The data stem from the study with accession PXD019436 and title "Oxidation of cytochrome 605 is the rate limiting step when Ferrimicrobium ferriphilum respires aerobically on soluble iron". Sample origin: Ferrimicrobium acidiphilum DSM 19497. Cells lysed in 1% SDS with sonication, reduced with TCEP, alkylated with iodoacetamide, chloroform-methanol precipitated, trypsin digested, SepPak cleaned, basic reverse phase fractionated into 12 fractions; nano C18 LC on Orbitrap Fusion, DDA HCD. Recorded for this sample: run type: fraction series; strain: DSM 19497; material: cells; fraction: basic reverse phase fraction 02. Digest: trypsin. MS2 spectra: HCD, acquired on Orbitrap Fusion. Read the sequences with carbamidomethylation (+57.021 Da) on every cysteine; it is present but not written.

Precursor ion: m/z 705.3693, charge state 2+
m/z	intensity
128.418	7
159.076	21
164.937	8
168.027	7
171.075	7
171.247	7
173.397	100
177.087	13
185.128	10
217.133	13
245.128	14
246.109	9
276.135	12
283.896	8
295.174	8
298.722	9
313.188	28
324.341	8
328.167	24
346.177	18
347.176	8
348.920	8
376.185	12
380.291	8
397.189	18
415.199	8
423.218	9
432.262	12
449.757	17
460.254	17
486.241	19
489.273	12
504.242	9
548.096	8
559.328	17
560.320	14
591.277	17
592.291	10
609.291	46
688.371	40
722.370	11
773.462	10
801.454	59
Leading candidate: LAQFVELPFTSAS
Assignment confidence: 99%
Next best: none
Modified residues: none; Molecular formula: C66H100N14O20; Monoisotopic mass: 1408.7238 Da; Error: +0.2 ppm; Share of listed intensity explained: 59%; Cleavages seen: 7 of 12; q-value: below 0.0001; Source protein: Bacterial extracellular solute-binding protein (FEAC_09250, A0A0D8FVB3); Location: 279-291; Organism: Ferrimicrobium acidiphilum; Peptide ends: one end was not made by the enzyme; Stretches of unproven order: L1-A2, P8-S11, A12-S13
Labelled peaks: 801.45 is b7, 609.29 is y6, 688.37 is b6, 313.19 is b3, 328.17 is int(PFT-H2O), 159.08 is y2-H2O, 346.18 is int(PFT), 559.33 is b5, 591.28 is y6-H2O, 460.25 is b4, 245.13 is int(PF), 177.09 is y2, 217.13 is int(PF-CO), 376.19 is int(FVE), 276.14 is int(QF), 432.26 is a4, 489.27 is int(FVEL), 722.37 is y7, 185.13 is b2, 773.46 is a7, 246.11 is y3-H2O, 295.17 is b3-H2O